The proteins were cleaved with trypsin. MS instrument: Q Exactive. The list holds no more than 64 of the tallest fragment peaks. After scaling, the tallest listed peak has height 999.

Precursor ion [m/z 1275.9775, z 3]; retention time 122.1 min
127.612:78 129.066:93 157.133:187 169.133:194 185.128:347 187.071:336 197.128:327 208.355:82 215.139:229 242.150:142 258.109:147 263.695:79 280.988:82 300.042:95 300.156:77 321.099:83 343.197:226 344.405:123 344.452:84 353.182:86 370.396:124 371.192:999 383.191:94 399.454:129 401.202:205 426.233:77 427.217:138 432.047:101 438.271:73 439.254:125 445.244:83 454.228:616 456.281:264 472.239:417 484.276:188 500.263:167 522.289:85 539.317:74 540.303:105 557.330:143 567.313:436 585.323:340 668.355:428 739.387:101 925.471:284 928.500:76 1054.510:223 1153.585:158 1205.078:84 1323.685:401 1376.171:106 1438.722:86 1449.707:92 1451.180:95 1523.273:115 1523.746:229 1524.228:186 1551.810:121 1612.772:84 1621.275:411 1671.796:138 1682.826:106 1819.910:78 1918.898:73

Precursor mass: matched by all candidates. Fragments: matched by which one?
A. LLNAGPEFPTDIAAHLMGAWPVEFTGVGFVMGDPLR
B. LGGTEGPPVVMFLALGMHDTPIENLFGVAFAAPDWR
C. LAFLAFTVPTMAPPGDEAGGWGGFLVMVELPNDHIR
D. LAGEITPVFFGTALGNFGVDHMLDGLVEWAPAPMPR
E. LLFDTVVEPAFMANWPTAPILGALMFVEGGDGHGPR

D.

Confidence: high
Ion assignments:
mz,ion
129.066,internal AG
157.133,a(2)
169.133,internal PV-CO
185.128,b(2)
187.071,internal GE
197.128,internal PV
215.139,internal IT
242.150,b(3)
258.109,internal AGE
300.156,internal GEI
343.197,a(4)
353.182,b(4)-H2O
371.192,b(4)
401.202,internal GEIT
445.244,internal TPVF
456.281,a(5)
484.276,b(5)
500.263,y(4)
557.330,a(6)
567.313,b(6)-H2O
585.323,b(6)
668.355,y(6)
739.387,y(7)
925.471,y(8)
928.500,b(9)
1054.510,y(9)
1153.585,y(10)
1205.078,y(22) 2+
1323.685,y(12)
1376.171,y(26) 2+
1438.722,y(13)
1449.707,y(27) 2+
1551.810,y(14)
1612.772,y(30)-NH3 2+
1682.826,y(15)
1819.910,y(16)